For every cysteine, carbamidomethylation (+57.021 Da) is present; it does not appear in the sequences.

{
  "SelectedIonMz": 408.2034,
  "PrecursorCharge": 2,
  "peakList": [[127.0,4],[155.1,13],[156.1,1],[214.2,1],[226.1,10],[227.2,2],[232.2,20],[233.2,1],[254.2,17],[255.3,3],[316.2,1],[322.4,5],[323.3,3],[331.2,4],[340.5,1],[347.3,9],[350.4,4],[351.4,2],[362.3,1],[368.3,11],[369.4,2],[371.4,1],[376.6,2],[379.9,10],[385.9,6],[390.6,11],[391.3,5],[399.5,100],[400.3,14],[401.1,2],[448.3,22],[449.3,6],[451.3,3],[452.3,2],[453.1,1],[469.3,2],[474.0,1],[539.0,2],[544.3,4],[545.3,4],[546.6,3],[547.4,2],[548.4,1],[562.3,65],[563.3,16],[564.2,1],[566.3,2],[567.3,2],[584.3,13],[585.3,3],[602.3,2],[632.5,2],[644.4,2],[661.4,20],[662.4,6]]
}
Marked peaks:
127.0,a2
155.1,b2
226.1,a3
232.2,y2
254.2,b3
331.2,y6^2
347.3,y3
368.3,b4
369.4,b4+i
379.9,y7^2
399.5,precursor-H2O^2
448.3,y4
449.3,y4+i
451.3,b5-H2O
544.3,y5-H2O
562.3,y5
563.3,y5+i
566.3,b6-H2O
584.3,b6
585.3,b6+i
661.4,y6
662.4,y6+i
Interpretation: GPVNTDGR (confident)
Mods: none
Molecular formula: C32H54N12O13
Precursor error: -1.3 ppm
Intensity explained: 80%
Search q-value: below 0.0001
Neutral mass: 814.392 Da
Order not shown by the fragments: G7-R8

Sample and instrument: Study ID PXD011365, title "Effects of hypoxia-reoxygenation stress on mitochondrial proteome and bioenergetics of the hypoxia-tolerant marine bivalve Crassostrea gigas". The analysed material came from Magallana gigas. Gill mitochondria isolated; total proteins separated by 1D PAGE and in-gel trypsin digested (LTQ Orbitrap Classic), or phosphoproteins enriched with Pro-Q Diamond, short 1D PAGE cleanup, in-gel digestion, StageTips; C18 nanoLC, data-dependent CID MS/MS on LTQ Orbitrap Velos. Experimental condition: material: gill mitochondria; extract: phosphoprotein-enriched mitochondrial proteins. Enzyme used for proteolysis: trypsin. Low-resolution MS/MS; allow 0.5 m/z on fragment masses.